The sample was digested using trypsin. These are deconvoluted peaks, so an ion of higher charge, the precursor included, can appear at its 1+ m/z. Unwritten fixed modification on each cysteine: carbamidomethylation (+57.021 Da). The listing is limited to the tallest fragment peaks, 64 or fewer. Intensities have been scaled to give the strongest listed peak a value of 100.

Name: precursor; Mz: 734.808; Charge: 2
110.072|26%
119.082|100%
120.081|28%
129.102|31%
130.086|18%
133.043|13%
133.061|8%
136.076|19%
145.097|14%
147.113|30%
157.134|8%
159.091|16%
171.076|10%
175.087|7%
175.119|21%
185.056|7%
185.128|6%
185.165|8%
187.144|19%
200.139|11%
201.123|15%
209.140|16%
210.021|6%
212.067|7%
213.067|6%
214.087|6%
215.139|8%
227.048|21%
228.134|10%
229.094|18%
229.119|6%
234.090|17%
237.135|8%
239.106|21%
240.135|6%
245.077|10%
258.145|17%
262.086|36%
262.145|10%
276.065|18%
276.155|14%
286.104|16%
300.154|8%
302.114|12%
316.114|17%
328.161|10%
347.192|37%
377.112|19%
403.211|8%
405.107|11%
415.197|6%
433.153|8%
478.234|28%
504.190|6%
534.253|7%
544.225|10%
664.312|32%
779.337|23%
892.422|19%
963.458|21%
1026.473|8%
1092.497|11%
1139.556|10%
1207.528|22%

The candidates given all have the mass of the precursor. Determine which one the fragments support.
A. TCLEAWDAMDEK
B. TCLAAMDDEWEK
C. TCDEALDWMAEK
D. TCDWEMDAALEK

Candidate C.

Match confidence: 0.99
Annotated peaks: y(1)-H2O at 129.102 | y(1)-NH3 at 130.086 | Imm-C(cam) at 133.043 | y(1) at 147.113 | Imm-W at 159.091 | a(2) at 234.090 | y(2)-H2O at 258.145 | b(2) at 262.086 | y(2) at 276.155 | ALD internal at 300.154 | DEA internal at 316.114 | y(3) at 347.192 | b(3) at 377.112 | CDE internal at 405.107 | LDW internal at 415.197 | DWM internal at 433.153 | y(4) at 478.234 | DWMA internal at 504.190 | y(5) at 664.312 | y(6) at 779.337 | y(7) at 892.422 | y(8) at 963.458 | y(9) at 1092.497 | y(10) at 1207.528